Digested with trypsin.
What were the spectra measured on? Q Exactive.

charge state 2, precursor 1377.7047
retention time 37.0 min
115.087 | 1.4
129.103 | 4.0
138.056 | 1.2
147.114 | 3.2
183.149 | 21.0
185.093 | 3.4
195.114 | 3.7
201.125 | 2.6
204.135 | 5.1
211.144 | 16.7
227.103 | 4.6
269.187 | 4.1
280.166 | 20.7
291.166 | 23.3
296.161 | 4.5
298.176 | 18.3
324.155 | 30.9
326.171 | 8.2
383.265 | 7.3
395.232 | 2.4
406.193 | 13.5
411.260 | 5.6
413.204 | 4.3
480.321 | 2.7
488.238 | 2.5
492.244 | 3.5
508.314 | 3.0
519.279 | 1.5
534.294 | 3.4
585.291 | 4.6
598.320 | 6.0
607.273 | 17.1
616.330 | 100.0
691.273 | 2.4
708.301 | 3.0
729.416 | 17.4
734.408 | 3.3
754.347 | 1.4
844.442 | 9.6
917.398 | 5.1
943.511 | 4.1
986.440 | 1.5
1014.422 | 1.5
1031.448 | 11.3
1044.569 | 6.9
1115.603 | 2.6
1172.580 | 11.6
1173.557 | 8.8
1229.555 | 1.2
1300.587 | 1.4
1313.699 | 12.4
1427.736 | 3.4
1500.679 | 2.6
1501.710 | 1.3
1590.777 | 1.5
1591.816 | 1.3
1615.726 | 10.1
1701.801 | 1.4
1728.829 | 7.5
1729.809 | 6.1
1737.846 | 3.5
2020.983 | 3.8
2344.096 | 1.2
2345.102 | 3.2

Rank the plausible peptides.
LSPLPPEPADFYNPTATVDIPLDSGK (confidence 90%)

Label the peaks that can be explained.
129.103 = y1-H2O; 147.114 = y1; 183.149 = int(PL-CO); 185.093 = int(SP); 195.114 = int(PP); 201.125 = b2; 204.135 = y2; 211.144 = int(PL); 227.103 = int(PE); 280.166 = b3-H2O; 291.166 = y3; 298.176 = b3; 324.155 = int(PPE); 326.171 = int(DIP); 383.265 = a4; 395.232 = int(SPLP); 406.193 = y4; 411.260 = b4; 413.204 = int(PLDS); 480.321 = a5; 492.244 = int(PPEPA); 508.314 = b5; 519.279 = y5; 534.294 = int(PLPPE); 585.291 = int(PTATVD); 598.320 = y6-H2O; 607.273 = int(PPEPAD); 616.330 = y6; 708.301 = int(PADFYN); 729.416 = y7; 734.408 = b7; 844.442 = y8; 943.511 = y9; 1044.569 = y10; 1115.603 = y11; 1172.580 = y22 2+; 1313.699 = y13; 1427.736 = y14; 1737.846 = y16; 2020.983 = y19

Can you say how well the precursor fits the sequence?
Computed m/z 1377.6973, giving +5.4 ppm error.

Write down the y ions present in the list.
y1, y2, y3, y4, y5, y6, y7, y8, y9, y10, y11, y13, y14, y16, y19 and y22.